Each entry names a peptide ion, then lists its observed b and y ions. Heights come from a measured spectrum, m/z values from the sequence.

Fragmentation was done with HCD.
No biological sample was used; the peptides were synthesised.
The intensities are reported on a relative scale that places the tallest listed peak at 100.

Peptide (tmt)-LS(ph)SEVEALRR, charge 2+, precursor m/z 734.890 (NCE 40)
175.1190 100 y1
331.2201 5 y2
343.2543 27 b1
372.2298 1 y6^2+
444.3041 1 y3
510.2526 1 b2
515.3412 7 y4
644.3839 1 y5

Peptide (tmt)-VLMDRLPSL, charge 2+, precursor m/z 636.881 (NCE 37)
132.1019 5 y1
219.1339 11 y2
316.1867 66 y3
329.2386 64 b1
422.7492 100 b5^2+
429.2708 10 y4
442.3227 34 b2
479.2913 18 b6^2+
527.8177 5 b7^2+
573.3632 29 b3
585.3719 49 y5
688.3901 52 b4
700.3988 6 y6
831.4393 21 y7
844.4912 4 b5
944.5234 37 y8
957.5753 2 b6

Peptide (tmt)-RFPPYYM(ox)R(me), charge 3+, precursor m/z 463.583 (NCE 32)
189.1346 55 y1
193.6393 100 b1^2+
250.1203 3 y3^2+
267.1735 54 b2^2+
315.6999 30 b3^2+
336.1700 5 y2
364.2263 28 b4^2+
380.1783 6 y5^2+
386.2713 41 b1
428.7047 23 y6^2+
445.7579 53 b5^2+
499.2333 26 y3
527.2896 58 b6^2+
533.3397 14 b2
600.8073 23 b7^2+
662.2966 20 y4
759.3494 26 y5
856.4022 10 y6

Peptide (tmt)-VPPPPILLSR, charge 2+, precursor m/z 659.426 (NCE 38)
175.1190 7 y1
329.2386 100 b1
349.7316 5 y6^2+
375.2350 1 y3
398.2580 21 y7^2+
426.2914 4 b2
446.7844 21 y8^2+
488.3191 2 y4
495.3108 17 y9^2+
523.3442 1 b3
698.4559 6 y6
795.5087 15 y7
830.5338 2 b6
892.5615 11 y8
989.6143 84 y9

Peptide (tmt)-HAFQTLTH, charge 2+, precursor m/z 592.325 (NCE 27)
156.0768 100 y1
257.1244 62 y2
367.2291 9 b1
370.2085 7 y3
407.7241 24 b5^2+
514.7900 16 b7^2+
713.3932 11 b4
746.3832 6 y6
814.4409 11 b5
927.5250 40 b6
1028.5726 57 b7